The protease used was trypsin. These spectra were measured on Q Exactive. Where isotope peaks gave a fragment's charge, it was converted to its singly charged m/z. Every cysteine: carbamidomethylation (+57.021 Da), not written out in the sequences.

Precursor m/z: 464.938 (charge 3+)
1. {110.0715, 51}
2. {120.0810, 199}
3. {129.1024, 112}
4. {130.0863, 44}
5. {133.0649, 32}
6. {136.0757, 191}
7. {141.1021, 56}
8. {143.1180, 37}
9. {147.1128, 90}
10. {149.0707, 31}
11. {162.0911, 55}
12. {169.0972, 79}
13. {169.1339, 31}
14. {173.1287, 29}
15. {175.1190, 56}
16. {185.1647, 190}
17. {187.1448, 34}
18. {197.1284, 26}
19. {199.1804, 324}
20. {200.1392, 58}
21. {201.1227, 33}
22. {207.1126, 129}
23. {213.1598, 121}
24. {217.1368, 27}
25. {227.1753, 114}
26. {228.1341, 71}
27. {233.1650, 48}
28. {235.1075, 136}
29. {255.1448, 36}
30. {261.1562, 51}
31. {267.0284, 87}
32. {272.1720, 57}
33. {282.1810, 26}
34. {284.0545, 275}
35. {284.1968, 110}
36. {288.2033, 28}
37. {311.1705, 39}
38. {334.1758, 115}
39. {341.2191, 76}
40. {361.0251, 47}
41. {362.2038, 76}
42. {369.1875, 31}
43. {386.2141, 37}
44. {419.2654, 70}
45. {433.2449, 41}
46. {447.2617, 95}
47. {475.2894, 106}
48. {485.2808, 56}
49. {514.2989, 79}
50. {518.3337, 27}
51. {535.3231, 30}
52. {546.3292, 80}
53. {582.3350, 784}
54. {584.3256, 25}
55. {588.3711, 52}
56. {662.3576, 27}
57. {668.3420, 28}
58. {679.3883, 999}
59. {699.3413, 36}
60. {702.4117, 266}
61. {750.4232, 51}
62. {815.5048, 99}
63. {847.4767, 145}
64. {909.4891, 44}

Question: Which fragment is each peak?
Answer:
y6	679.3883
y5	582.3350
Imm-Y	136.0757
a2	185.1647
y8	847.4767
int(AY)	235.1075
int(AY-CO)	207.1126
b2	213.1598
int(VAY)	334.1758
b3	284.1968
b4	447.2617
b5	546.3292
int(PA)	169.0972
a4	419.2654
y2	272.1720
y1	175.1190
int(PA-CO)	141.1021
y4	485.2808
y7	750.4232
int(VAYV)	433.2449
int(PVN)	311.1705
y3	386.2141
y2-NH3	255.1448
y3-NH3	369.1875
int(VP-CO)	169.1339
a5	518.3337
y6-NH3	662.3576
int(VP)	197.1284

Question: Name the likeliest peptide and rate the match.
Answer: LVAYVPAPPVNPR 99%

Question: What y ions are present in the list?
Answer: y1, y2, y3, y4, y5, y6, y7 and y8.

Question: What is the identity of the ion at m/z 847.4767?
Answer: The annotation at m/z 847.4767 is y8, which stands for the last 8 residues (PAPPVNPR), charge 1+.